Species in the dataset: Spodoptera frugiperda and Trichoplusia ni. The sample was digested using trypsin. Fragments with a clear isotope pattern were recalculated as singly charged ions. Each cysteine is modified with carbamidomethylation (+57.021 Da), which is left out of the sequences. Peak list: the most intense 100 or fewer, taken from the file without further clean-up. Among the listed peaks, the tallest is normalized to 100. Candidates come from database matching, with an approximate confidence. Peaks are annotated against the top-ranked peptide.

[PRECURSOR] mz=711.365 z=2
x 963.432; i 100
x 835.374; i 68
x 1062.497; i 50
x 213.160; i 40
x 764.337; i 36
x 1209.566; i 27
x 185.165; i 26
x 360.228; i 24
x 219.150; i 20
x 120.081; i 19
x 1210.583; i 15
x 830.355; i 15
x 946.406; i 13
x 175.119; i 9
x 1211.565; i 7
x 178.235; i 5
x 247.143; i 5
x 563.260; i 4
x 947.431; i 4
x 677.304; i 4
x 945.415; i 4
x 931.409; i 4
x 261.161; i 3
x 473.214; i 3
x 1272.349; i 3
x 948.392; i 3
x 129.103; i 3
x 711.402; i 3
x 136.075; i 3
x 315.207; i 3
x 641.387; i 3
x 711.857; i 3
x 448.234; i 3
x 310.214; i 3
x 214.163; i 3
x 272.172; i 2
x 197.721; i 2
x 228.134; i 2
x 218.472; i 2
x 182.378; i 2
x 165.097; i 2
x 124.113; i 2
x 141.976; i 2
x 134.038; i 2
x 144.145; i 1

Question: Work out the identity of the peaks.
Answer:
175.119,y1 +R
563.260,y4 +CVE
677.304,y5 +N
764.337,y6 +S
835.374,y7 +A
963.432,y8 +Q
1062.497,y9 +V
1209.566,y10 +F
213.160,b2 +VL
360.228,b3 +F
945.415,y8-H2O
946.406,y8-NH3
473.214,y8-H2O^2
185.165,a2
219.150,internal FV-CO
228.134,internal VQ
247.143,internal FV
261.161,internal LF
120.081,Imm-F
214.163,b2+i

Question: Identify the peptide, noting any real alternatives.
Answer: {"VLFVQASNCVER": "99%"}